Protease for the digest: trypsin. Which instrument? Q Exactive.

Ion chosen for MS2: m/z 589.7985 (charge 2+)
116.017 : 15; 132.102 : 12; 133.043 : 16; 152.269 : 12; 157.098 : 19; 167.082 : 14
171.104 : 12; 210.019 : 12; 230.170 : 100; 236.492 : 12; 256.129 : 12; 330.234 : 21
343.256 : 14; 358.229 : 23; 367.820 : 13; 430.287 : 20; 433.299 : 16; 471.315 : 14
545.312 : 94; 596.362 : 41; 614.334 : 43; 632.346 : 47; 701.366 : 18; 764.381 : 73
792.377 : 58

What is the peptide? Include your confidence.
(+229.16)-ISDSC(+57.02)PSAL
Chance of being right: 99%

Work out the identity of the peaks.
132.102 is y(1) +L, 343.256 is b(1) +(+229.16)-I, 430.287 is b(2) +S, 545.312 is b(3) +D, 632.346 is b(4) +S, 792.377 is b(5) +C(+57.02), 614.334 is b(4)-H2O, 764.381 is a(5), 256.129 is PSA internal, 133.043 is immonium C(cam), 230.170 is tag ion

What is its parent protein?
Fructose-bisphosphate aldolase B (aldob, Q8JH71), residues 154 to 162.

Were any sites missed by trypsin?
No missed cleavages.

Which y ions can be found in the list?
y1.

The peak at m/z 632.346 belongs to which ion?
Ion b(4) is the peak at m/z 632.346: the first 4 residues (ISDS), charge 1+.